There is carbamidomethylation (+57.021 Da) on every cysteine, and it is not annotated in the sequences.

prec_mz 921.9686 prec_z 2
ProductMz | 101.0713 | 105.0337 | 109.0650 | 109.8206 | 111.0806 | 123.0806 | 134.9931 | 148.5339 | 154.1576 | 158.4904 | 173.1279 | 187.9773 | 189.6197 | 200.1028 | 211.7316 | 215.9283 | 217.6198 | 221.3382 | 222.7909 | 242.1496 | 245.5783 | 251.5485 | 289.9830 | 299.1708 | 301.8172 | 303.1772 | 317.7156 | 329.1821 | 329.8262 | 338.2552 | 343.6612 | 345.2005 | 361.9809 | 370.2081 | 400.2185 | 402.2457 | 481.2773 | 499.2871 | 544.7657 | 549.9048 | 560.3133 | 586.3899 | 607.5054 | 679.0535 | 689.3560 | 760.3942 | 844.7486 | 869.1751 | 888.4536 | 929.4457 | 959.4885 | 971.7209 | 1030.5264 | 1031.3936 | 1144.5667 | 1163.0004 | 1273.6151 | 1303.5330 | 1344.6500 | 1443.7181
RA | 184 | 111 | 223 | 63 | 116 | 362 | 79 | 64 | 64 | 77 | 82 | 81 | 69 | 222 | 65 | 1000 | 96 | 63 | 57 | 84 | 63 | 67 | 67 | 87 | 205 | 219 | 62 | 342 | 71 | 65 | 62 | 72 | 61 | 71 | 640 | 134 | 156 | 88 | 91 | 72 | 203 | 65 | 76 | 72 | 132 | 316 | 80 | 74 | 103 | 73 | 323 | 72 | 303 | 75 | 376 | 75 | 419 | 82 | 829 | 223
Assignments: 303.1772 y2 +QR, 402.2457 y3 +V, 560.3133 y5 +SA, 689.3560 y6 +E, 760.3942 y7 +A, 888.4536 y8 +Q, 959.4885 y9 +A, 1030.5264 y10 +A, 1144.5667 y11 +N, 1273.6151 y12 +E, 1344.6500 y13 +A, 1443.7181 y14 +V, 329.1821 b3 +SIQ, 400.2185 b4 +A, 499.2871 b5 +V, 481.2773 b5-H2O, 173.1279 a2, 200.1028 int QA, 242.1496 int IQ, 299.1708 int QAV, 370.2081 int QAVA, 101.0713 imm Q
Top candidate: SIQAVAENAAQAESAVQR
How sure: 99%
Alternative assignments: n/a
Molecular formula: C75H127N25O29; Calculated mass: 1841.9232 Da; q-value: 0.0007; Organism: Synechocystis sp.; Observed mass: 1841.923 Da

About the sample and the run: Sample: Synechocystis sp. PCC 6803. Recorded for this sample: strain: PCC 6803 wild type; material: cells; genotype: wild type carrying rhamnose-inducible FLAG-tagged protein plasmid; medium: CD medium, high-density cultivation; time: 24 h after rhamnose induction; extract: anti-FLAG co-immunoprecipitation eluate. The protease used was trypsin. Mass spectrometer: Q Exactive HF. The software merged each recognised isotope cluster into one peak at charge 1.